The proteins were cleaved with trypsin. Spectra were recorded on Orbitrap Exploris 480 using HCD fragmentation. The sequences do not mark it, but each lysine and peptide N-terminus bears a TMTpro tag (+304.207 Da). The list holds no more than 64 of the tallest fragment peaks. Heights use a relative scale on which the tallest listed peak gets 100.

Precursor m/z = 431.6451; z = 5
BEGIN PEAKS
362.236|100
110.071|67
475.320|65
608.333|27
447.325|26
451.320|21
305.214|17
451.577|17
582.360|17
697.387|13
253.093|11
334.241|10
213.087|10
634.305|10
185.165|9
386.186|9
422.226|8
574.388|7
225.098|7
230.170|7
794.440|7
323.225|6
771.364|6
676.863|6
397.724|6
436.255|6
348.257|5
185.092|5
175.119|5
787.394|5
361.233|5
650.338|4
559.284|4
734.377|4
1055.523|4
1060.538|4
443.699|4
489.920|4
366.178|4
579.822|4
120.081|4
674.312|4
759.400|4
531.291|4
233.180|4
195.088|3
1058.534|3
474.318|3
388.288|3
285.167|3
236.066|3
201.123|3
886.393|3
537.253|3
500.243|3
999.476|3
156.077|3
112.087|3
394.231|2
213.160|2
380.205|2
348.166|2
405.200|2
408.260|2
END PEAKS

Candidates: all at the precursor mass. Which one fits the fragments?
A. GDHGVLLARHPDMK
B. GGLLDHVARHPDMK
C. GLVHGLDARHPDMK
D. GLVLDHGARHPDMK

Choice D, GLVLDHGARHPDMK. Count of matched b and y ions: 7 for A, 7 for B, 9 for C and 14 for D.

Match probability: 99%
Peak labels: 451.320 y1, 582.360 y2, 697.387 y3, 794.440 y4, 397.724 y4(2+), 579.822 y7(2+), 608.333 y8(2+), 676.863 y9(2+), 451.577 y9(3+), 734.377 y10(2+), 489.920 y10(3+), 362.236 b1, 475.320 b2, 574.388 b3, 334.241 a1, 447.325 a2, 185.092 PD-28 internal, 185.165 LV-28 internal, 195.088 HG internal, 213.087 PD internal, 213.160 LV internal, 225.098 DH-28 internal, 253.093 DH internal, 285.167 GAR internal, 366.178 LDH internal, 422.226 HGAR internal, 110.071 immonium H, 112.087 immonium R-17, 305.214 cleaved tag